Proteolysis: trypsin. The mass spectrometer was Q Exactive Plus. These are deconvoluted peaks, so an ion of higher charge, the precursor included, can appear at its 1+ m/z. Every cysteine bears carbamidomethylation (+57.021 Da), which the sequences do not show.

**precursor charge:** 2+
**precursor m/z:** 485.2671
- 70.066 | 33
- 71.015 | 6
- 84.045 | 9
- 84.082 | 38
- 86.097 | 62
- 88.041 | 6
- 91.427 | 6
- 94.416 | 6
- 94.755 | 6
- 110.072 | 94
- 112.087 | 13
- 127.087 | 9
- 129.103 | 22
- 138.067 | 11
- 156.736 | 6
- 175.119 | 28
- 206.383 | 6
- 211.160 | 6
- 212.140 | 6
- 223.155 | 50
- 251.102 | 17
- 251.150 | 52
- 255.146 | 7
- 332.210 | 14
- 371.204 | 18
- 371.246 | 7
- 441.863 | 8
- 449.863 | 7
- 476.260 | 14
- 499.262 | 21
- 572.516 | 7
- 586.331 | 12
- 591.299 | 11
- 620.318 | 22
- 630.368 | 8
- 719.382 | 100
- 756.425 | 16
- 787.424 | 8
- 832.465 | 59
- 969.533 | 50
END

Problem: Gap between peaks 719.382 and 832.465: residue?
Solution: Gap: 113.083 | Match: leucine or isoleucine (L/I) | Residue mass: 113.084

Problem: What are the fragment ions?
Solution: y6 (719.38) | Imm-H (110.07) | Imm-L/I (86.10) | y7 (832.47) | b2 (251.15) | a2 (223.16) | Imm-P (70.07) | y1 (175.12) | y5 (620.32) | parent-H2O^2 (476.26) | b3-H2O (332.21) | Imm-R-NH3 (112.09) | Imm-Q-NH3 (84.05) | y2-NH3 (255.15)

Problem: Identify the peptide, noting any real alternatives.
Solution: HLVYGQPR (prob. 99%)

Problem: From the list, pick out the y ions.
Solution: y1, y5, y6 and y7.

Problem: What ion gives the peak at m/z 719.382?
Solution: The annotation at m/z 719.382 is y6, which stands for the last 6 residues (VYGQPR), charge 1+.

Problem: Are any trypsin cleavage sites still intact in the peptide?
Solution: No missed cleavages.

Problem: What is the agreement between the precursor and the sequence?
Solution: m/z (calc) = 485.2669; error = +0.5 ppm.